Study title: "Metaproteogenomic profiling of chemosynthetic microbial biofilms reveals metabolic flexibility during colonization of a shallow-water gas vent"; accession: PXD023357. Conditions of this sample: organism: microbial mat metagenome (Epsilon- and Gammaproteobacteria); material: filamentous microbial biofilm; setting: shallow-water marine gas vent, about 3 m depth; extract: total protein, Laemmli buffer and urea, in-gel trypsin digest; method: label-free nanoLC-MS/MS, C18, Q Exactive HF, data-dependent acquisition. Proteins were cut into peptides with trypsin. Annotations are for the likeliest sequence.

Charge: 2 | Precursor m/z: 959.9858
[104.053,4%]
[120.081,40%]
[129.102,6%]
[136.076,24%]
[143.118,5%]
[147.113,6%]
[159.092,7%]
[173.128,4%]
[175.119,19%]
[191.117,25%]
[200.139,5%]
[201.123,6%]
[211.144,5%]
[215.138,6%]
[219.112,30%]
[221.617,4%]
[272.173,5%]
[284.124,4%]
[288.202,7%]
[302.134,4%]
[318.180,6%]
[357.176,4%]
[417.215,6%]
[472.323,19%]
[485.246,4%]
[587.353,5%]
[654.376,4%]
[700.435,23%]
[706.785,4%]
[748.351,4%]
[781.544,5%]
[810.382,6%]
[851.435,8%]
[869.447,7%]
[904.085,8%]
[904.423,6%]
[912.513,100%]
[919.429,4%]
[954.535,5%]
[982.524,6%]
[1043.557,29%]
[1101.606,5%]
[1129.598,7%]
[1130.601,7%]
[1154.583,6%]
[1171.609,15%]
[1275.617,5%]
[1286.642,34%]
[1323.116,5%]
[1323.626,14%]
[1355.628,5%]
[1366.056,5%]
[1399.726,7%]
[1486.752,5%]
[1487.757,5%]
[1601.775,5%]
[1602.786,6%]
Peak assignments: imm. M at 104.053, imm. F at 120.081, int. SL-CO at 173.128, y1 at 175.119, a2 at 191.117, int. SL at 201.123, b2 at 219.112, int. VDS-H2O at 284.124, y2 at 288.202, int. VDS at 302.134, b3 at 318.180, int. LDQ at 357.176, y4 at 472.323, y5 at 587.353, y6 at 700.435, b7 at 748.351, y8 at 912.513, y9 at 1043.557, y10-NH3 at 1154.583, y10 at 1171.609, y11 at 1286.642, y12 at 1399.726, y13 at 1486.752, y13 isotope at 1487.757, y14 at 1601.775, y14 isotope at 1602.786
Best hit: AFVDSLDQMPDLDAILR
Reliability: firm, 99%
Chemical formula: C84H135N21O28S | Intensity explained: 68% | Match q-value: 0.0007 | Observed mass: 1917.957 Da